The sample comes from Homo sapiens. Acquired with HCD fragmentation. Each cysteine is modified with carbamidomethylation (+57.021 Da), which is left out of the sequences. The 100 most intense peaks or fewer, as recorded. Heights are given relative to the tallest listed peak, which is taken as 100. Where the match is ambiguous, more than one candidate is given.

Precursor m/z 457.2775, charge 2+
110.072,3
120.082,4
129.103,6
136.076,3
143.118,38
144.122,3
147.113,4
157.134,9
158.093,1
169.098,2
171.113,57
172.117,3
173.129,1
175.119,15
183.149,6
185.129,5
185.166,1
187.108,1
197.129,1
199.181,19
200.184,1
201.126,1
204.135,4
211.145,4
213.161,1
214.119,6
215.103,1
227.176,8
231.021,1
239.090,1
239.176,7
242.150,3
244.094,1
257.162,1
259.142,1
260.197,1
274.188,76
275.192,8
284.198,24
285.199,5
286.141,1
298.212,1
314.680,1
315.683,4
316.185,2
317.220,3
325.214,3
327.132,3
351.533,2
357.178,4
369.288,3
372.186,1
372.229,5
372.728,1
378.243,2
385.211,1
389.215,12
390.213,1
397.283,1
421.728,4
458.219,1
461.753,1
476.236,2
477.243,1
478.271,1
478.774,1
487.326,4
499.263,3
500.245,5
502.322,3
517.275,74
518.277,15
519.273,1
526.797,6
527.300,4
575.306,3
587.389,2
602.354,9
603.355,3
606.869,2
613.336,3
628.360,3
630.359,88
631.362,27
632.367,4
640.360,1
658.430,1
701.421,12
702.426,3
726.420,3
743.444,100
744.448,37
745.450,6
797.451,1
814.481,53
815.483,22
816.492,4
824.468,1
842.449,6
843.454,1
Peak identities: 143.118 -> a_2, 144.122 -> a_2 iso1, 157.134 -> AL-28 internal, 158.093 -> y_1-17, 171.113 -> b_2, 172.117 -> b_2 iso1, 175.119 -> y_1, 185.129 -> AL internal, 187.108 -> DV-28 internal, 199.181 -> LL-28 internal, 200.184 -> LL-28 internal iso1, 215.103 -> DV internal, 227.176 -> LL internal, 242.150 -> LQ internal, 244.094 -> QD internal, 257.162 -> y_2-17, 259.142 -> y_4^2, 274.188 -> y_2, 275.192 -> y_2 iso1, 284.198 -> b_3, 285.199 -> b_3 iso1, 298.212 -> ALL internal, 315.683 -> y_5^2, 316.185 -> y_5^2 iso1, 357.178 -> LQD internal, 369.288 -> a_4, 372.186 -> y_3-17, 372.229 -> y_6^2, 372.728 -> y_6^2 iso1, 389.215 -> y_3, 397.283 -> b_4, 499.263 -> y_4-18, 500.245 -> y_4-17, 517.275 -> y_4, 518.277 -> y_4 iso1, 613.336 -> y_5-17, 630.359 -> y_5, 631.362 -> y_5 iso1, 632.367 -> y_5 iso2, 726.420 -> y_6-17, 743.444 -> y_6, 744.448 -> y_6 iso1, 745.450 -> y_6 iso2, 797.451 -> y_7-17, 814.481 -> y_7, 815.483 -> y_7 iso1, 816.492 -> y_7 iso2
Putative peptide: VALLQDVR (confidence 99%)
Elemental formula: C40H72N12O12; Error: +1.3 ppm; Bonds covered: 7 of 7; Taxon: Homo sapiens; Neutral mass: 912.540 Da; Residues whose order the peaks leave open: none